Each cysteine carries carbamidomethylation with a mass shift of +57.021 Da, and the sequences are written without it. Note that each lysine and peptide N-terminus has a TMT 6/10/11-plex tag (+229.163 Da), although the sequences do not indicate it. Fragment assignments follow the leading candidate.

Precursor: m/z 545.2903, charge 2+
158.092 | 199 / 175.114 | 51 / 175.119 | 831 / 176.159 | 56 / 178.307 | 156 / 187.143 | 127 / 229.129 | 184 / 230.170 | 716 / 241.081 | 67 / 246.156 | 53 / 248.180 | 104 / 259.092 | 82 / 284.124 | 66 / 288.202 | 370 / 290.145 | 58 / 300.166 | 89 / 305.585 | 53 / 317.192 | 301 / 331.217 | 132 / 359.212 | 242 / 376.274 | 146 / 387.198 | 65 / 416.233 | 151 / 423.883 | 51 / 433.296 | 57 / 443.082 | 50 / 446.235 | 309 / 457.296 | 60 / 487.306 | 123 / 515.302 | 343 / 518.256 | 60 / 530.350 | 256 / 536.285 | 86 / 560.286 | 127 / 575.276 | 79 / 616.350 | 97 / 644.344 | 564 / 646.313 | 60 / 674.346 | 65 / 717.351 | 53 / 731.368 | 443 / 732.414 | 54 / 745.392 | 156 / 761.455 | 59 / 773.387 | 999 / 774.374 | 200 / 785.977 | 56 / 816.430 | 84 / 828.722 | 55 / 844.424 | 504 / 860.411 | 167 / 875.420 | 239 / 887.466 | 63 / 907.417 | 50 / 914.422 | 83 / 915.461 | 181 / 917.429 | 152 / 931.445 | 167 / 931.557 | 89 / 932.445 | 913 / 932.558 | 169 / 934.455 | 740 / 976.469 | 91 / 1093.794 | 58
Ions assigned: y1 +R = 175.119; y2 +A = 246.156; y3 +A = 317.192; y4 +E = 446.235; y5 +E = 575.276; y6 +V = 674.346; y7 +G = 731.368; b1 +E = 359.212; b2 +G = 416.233; b3 +V = 515.302; b4 +E = 644.344; b5 +E = 773.387; b6 +A = 844.424; b7 +A = 915.461; y1-NH3 = 158.092; y2-NH3 = 229.129; y3-NH3 = 300.166; a1 = 331.217; a3 = 487.306; a4 = 616.350; a5 = 745.392; a6 = 816.430; a7 = 887.466; p-H2O^2 = 536.285; internal-EE-H2O = 241.081; internal-EE = 259.092; intact tag = 230.170
Possible peptides:
#1 EGVEEAAR	near certain
Mods: only the fixed ones
Molecular formula: C42[13C]4H77N12[15N]O17
Precursor mass error: -0.4 ppm
Matched intensity: 57%
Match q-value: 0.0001
Protein: Mitochondrial import inner membrane translocase subunit TIM44 (Timm44, O35857)
Residues: 147-154
Organism: Mus musculus
Order taken from the database: none

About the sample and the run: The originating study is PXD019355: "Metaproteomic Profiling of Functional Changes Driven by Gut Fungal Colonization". The sample is from Mus musculus. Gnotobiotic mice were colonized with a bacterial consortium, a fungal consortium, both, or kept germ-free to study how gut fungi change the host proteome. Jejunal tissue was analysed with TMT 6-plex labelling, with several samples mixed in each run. Experimental condition: material: jejunal tissue. The peptides result from digestion with trypsin. How were the spectra acquired? On Orbitrap Fusion Lumos, using HCD.